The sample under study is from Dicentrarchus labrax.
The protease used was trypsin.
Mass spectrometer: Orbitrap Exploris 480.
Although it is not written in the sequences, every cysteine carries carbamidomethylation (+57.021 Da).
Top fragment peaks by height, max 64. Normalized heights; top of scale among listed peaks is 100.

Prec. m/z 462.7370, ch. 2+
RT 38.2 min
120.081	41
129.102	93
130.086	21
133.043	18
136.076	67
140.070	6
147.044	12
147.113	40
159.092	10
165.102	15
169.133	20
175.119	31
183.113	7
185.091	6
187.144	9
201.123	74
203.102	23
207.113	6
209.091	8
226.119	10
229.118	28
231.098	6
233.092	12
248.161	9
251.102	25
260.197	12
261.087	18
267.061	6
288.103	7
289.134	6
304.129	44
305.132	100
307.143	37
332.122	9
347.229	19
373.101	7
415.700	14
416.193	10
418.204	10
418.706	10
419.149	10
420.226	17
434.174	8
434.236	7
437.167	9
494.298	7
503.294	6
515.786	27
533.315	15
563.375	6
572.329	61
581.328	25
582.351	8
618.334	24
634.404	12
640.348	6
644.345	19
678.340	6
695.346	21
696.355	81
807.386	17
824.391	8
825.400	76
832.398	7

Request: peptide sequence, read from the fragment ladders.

Precursor record: m/z 462.7370 | charge 2+ | neutral mass 923.459 Da.

y ions read from the C-terminal end; the starting point is water plus a proton (19.018):
y1 147.113: +128.095 = K
y2 260.197: +113.084 = L/I
y3 347.229: +87.032 = S
y4 494.298: +147.069 = F
y5 581.328: +87.030 = S
y6 696.355: +115.027 = D
y7 825.400: +129.045 = E
Interval from the last y ion to the full peptide (MH+): 99.07 = V

The assignment is VEDSFSLK, and calculation gives its mass as 923.460 Da. The mass differences alone cannot distinguish L from I.

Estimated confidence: 0.99
Peak identities:
129.102 y1-H2O
696.355 y6
825.400 y7
201.123 a2
120.081 immonium F
147.113 y1
229.118 b2
581.328 y5
130.086 y1-NH3
347.229 y3
807.386 y7-H2O
260.197 y2
437.167 int. DSFS
494.298 y4
678.340 y6-H2O